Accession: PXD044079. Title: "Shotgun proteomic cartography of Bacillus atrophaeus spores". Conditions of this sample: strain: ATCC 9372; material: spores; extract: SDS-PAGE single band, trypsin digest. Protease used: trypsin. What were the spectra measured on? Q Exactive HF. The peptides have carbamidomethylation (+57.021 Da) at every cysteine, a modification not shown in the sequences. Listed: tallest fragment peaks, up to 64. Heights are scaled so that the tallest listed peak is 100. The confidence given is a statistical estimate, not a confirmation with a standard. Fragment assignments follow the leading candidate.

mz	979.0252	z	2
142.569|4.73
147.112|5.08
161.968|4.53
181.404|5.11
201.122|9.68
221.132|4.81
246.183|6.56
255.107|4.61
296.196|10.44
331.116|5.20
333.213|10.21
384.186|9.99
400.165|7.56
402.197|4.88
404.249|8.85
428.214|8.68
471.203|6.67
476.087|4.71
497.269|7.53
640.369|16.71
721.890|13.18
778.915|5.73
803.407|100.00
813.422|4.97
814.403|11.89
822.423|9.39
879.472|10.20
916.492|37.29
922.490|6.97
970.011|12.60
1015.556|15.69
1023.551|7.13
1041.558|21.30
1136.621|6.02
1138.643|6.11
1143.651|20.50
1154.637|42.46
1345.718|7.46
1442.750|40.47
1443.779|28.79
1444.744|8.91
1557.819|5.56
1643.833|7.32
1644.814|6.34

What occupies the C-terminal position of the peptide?
The residue is lysine (K).

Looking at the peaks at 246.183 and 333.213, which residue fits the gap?
Here the gap is 87.030, a match for serine (S) with its residue mass of 87.032.

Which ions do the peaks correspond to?
147.112 (y1) | 201.122 (b2) | 246.183 (y2) | 296.196 (b3-H2O) | 333.213 (y3) | 400.165 (internal-PGMN) | 402.197 (internal-SISN) | 404.249 (y4) | 428.214 (internal-PSDK) | 471.203 (internal-PGMNA) | 497.269 (b5-H2O) | 640.369 (internal-PSDKVL) | 721.890 (y14 2+) | 778.915 (y15 2+) | 803.407 (y8) | 813.422 (y16-H2O 2+) | 814.403 (b8) | 822.423 (y16 2+) | 916.492 (y9) | 922.490 (y18 2+) | 970.011 (precursor-H2O 2+) | 1015.556 (y10) | 1023.551 (b10-H2O) | 1041.558 (b10) | 1136.621 (b11-H2O) | 1143.651 (y11) | 1154.637 (b11) | 1345.718 (y13) | 1442.750 (y14) | 1643.833 (y16)

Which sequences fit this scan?
1) ISISNPSDKVLPGMNASVK - very strong

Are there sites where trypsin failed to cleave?
Yes: after K9 (1 in all).

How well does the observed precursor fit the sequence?
Expected m/z 979.0248; deviation +0.4 ppm.

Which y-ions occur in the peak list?
y1, y2, y3, y4, y8, y9, y10, y11, y13, y14, y15, y16 and y18.

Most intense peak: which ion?
The signal at m/z 803.407 corresponds to y8, namely the last 8 residues (PGMNASVK), charge 1+.